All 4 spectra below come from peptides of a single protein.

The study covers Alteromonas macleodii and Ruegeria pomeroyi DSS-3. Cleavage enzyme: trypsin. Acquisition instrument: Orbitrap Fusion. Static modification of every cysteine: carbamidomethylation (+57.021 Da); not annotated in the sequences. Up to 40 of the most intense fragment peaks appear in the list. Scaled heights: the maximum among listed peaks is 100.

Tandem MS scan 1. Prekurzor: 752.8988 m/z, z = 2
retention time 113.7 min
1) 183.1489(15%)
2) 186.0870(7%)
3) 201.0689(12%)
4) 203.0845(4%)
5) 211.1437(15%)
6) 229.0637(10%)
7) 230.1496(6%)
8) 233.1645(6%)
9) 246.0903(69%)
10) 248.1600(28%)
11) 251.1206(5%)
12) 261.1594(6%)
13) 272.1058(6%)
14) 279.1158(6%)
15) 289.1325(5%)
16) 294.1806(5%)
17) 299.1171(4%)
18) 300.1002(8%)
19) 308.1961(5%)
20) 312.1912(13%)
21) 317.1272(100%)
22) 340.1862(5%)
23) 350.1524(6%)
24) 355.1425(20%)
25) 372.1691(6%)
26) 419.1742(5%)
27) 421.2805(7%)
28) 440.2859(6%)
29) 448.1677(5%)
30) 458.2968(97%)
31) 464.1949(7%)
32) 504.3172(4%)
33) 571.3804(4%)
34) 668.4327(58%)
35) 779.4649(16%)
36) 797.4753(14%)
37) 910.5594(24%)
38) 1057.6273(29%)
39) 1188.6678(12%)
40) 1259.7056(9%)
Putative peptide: MNAMFLEPLPITK
Chance of being right: 99%
Fragment ions: 183.1489 -> PL-CO internal | 186.0870 -> NA internal | 203.0845 -> AM internal | 211.1437 -> PL internal | 229.0637 -> b2-NH3 | 230.1496 -> y2-H2O | 233.1645 -> FL-CO internal | 246.0903 -> b2 | 248.1600 -> y2 | 251.1206 -> MF-CO internal | 261.1594 -> FL internal | 279.1158 -> MF internal | 289.1325 -> a3 | 294.1806 -> PIT-H2O internal | 299.1171 -> b3-H2O | 300.1002 -> b3-NH3 | 308.1961 -> PLP internal | 312.1912 -> PIT internal | 317.1272 -> b3 | 340.1862 -> LEP internal | 350.1524 -> AMF internal | 421.2805 -> PLPI internal | 440.2859 -> y4-H2O | 448.1677 -> b4 | 458.2968 -> y4 | 464.1949 -> NAMF internal | 571.3804 -> y5 | 668.4327 -> y6 | 779.4649 -> y7-H2O | 797.4753 -> y7 | 910.5594 -> y8 | 1057.6273 -> y9 | 1188.6678 -> y10 | 1259.7056 -> y11

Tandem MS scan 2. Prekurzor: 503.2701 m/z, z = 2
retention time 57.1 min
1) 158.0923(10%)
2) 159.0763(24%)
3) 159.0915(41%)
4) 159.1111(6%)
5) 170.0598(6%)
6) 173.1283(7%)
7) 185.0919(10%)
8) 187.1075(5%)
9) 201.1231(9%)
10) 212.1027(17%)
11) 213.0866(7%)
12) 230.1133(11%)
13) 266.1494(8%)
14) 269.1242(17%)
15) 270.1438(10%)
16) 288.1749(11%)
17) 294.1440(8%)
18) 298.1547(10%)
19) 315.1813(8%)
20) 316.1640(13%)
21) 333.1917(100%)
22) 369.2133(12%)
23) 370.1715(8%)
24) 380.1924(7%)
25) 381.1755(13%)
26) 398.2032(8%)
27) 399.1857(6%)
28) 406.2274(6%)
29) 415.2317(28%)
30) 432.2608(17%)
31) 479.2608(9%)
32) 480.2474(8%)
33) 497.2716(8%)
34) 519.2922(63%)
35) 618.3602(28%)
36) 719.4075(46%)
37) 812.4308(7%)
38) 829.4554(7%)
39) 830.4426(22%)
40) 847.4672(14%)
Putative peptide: GTQTVSVWK
Chance of being right: 99%
Fragment ions: 159.0763 -> b2 | 159.0915 -> imm W | 159.1111 -> VS-CO internal | 173.1283 -> TV-CO internal | 187.1075 -> VS internal | 201.1231 -> TV internal | 212.1027 -> TQ-H2O internal | 230.1133 -> TQ internal | 269.1242 -> b3-H2O | 315.1813 -> y2-H2O | 316.1640 -> y2-NH3 | 333.1917 -> y2 | 370.1715 -> b4-H2O | 415.2317 -> y3-NH3 | 432.2608 -> y3 | 519.2922 -> y4 | 618.3602 -> y5 | 719.4075 -> y6 | 829.4554 -> y7-H2O | 830.4426 -> y7-NH3 | 847.4672 -> y7

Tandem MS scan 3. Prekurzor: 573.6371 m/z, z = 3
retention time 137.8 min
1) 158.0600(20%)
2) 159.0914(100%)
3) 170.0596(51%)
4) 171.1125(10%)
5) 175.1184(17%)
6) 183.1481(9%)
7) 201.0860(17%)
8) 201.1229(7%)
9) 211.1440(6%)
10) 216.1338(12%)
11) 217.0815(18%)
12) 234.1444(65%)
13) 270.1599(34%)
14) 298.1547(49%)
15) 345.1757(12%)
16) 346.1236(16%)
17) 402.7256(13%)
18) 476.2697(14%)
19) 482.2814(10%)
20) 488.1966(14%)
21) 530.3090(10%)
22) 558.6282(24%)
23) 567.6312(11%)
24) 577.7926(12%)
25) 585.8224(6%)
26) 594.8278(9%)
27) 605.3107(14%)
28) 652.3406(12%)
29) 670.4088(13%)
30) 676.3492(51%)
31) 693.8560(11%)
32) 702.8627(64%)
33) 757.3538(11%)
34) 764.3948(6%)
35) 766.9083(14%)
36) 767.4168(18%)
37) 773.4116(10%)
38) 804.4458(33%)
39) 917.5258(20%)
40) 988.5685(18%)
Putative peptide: WKTDEAAIKAELESK
Chance of being right: 99%
Fragment ions: 159.0914 -> imm W | 201.0860 -> EA internal | 216.1338 -> y2-H2O | 217.0815 -> TD internal | 234.1444 -> y2 | 298.1547 -> b2-NH3 | 345.1757 -> y3-H2O | 346.1236 -> TDE internal | 402.7256 -> y7++ | 476.2697 -> y4 | 530.3090 -> y10++ | 567.6312 -> precursor-H2O+++ | 585.8224 -> y11-H2O++ | 594.8278 -> y11++ | 605.3107 -> y5 | 652.3406 -> y12++ | 676.3492 -> y6 | 693.8560 -> y13-H2O++ | 702.8627 -> y13++ | 766.9083 -> y14++ | 767.4168 -> y14++ M+1 | 804.4458 -> y7 | 917.5258 -> y8 | 988.5685 -> y9

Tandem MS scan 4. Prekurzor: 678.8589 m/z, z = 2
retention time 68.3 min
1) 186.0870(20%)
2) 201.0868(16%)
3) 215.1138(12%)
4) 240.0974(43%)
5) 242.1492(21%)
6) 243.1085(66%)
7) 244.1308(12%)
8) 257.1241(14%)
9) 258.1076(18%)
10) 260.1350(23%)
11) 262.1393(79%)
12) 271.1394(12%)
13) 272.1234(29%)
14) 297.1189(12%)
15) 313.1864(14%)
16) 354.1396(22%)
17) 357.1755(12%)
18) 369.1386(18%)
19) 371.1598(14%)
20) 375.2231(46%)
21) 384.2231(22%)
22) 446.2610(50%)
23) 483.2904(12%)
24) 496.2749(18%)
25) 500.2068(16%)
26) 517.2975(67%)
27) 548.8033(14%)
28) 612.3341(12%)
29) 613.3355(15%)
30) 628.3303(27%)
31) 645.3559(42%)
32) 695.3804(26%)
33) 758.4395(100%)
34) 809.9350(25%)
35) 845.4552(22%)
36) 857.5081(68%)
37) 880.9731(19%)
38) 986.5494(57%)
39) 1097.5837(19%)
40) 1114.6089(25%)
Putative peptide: GGQQEVLQAAIDK
Chance of being right: 99%
Fragment ions: 186.0870 -> GQ internal | 215.1138 -> a3 | 240.0974 -> QE-H2O internal | 242.1492 -> LQ internal | 243.1085 -> b3 | 244.1308 -> y2-H2O | 257.1241 -> QQ internal | 258.1076 -> QE internal | 262.1393 -> y2 | 271.1394 -> QAA internal | 313.1864 -> LQA internal | 354.1396 -> b4-NH3 | 357.1755 -> QEV internal | 375.2231 -> y3 | 384.2231 -> LQAA internal | 446.2610 -> y4 | 500.2068 -> b5 | 517.2975 -> y5 | 548.8033 -> y10-H2O++ | 628.3303 -> y6-NH3 | 645.3559 -> y6 | 758.4395 -> y7 | 857.5081 -> y8 | 986.5494 -> y9 | 1097.5837 -> y10-NH3 | 1114.6089 -> y10

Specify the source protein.
D-xylose-binding periplasmic protein (xylF, Q5LV41, Ruegeria pomeroyi).

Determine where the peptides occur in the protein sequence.
WKTDEAAIKAELESK (39-53), GGQQEVLQAAIDK (164-176), GTQTVSVWK (254-262), MNAMFLEPLPITK (301-313).

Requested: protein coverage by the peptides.
Residues covered: 50; residues in the protein: 342; coverage: 15%.